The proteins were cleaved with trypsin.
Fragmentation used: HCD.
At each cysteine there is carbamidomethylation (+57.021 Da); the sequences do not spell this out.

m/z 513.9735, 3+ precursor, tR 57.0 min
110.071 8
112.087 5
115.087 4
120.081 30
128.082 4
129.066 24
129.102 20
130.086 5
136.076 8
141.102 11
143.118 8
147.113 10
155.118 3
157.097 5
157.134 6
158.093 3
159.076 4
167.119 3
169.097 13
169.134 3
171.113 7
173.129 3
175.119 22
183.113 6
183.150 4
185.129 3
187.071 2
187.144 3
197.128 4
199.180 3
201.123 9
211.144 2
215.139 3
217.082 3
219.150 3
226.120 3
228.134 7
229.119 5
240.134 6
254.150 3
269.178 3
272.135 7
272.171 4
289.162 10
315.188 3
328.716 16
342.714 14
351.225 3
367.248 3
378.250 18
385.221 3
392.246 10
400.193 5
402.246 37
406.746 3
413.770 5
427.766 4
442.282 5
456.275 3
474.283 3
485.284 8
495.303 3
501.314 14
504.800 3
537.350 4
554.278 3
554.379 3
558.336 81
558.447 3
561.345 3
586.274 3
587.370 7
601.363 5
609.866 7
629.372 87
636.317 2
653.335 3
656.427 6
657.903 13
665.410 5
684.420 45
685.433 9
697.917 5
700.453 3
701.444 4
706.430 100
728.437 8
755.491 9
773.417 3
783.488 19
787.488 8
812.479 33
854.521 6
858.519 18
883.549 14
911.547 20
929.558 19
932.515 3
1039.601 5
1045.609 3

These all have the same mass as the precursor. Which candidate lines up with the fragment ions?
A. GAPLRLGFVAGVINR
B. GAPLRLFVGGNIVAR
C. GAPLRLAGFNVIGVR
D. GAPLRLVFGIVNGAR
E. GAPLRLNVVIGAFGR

Final answer: A, GAPLRLGFVAGVINR. Matching the b and y ions to the spectrum gives 21 for A, 15 for B, 9 for C, 15 for D and 9 for E.

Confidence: very strong, 99%
Labelled peaks: 112.087 is R-NH3 immonium, 120.081 is F immonium, 129.066 is b(2), 129.102 is int(GV-CO), 141.102 is int(AP-CO), 143.118 is int(LG-CO), 157.097 is int(GV), 158.093 is y(1)-NH3, 169.097 is int(AP), 171.113 is int(LG), 175.119 is y(1), 183.150 is int(PL-CO), 211.144 is int(PL), 226.120 is b(3), 228.134 is int(IN), 272.135 is y(2)-NH3, 289.162 is y(2), 315.188 is y(6)++, 367.248 is int(PLR), 385.221 is y(3)-NH3, 402.246 is y(3), 406.746 is b(8)++, 456.275 is b(9)++, 474.283 is int(RLGF), 495.303 is b(5), 501.314 is y(4), 537.350 is int(PLRLG), 558.336 is y(5), 601.363 is y(11)++, 629.372 is y(6), 657.903 is y(12)++, 665.410 is b(7), 684.420 is int(PLRLGF), 697.917 is y(13)-NH3++, 706.430 is y(13)++, 728.437 is y(7), 812.479 is b(8), 883.549 is a(9), 911.547 is b(9), 1039.601 is b(11), 1045.609 is y(10)